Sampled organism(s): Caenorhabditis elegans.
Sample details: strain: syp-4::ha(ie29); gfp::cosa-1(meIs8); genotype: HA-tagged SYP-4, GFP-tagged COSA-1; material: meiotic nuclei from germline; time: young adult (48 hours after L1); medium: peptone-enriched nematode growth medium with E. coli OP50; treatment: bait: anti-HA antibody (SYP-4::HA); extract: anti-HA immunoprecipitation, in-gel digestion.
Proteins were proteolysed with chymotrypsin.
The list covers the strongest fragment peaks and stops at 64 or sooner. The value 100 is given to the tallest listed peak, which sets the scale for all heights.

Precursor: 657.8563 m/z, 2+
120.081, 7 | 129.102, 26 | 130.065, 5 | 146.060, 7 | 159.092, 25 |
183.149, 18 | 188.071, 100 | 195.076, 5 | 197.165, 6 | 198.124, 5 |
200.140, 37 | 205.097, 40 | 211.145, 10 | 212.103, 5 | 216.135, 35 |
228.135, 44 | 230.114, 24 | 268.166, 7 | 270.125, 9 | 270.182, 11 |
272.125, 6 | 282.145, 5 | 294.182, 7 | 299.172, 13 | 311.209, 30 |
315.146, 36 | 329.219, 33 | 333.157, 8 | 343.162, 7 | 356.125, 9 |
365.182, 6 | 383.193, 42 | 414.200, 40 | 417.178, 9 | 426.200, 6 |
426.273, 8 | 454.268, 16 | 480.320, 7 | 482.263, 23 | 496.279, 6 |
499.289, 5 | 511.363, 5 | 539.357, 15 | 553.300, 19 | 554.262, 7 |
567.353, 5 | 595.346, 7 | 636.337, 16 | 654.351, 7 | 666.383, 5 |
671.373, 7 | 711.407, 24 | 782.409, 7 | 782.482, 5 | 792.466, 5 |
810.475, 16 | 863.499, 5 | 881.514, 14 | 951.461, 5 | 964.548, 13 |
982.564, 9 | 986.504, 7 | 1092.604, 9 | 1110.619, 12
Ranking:
- SKLPIGDVATQW, high, 99%
Modifications: none; Calculated mass: 1313.6980 Da; Error: +0.1 ppm; Share of listed intensity explained: 48%; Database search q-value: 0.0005; Protein: T-complex protein 1 subunit eta (cct-7, Q9TZS5); Residues: 289-300; Protein's organism: Caenorhabditis elegans
Ion assignments: {"imm W": 159.092, "b2-H2O": 198.124, "y1": 205.097, "b2": 216.135, "int PIG": 268.166, "int GDV": 272.125, "b3-H2O": 311.209, "y2-H2O": 315.146, "b3": 329.219, "y2": 333.157, "int GDVA": 343.162, "int PIGD": 383.193, "y3-NH3": 417.178, "b4": 426.273, "int PIGDV": 482.263, "a5": 511.363, "b5": 539.357, "int PIGDVA": 553.300, "b7": 711.407, "a8": 782.482, "b8-H2O": 792.466, "b8": 810.475, "b9-H2O": 863.499, "b9": 881.514, "b10-H2O": 964.548, "b10": 982.564, "y9": 986.504, "b11-H2O": 1092.604, "b11": 1110.619}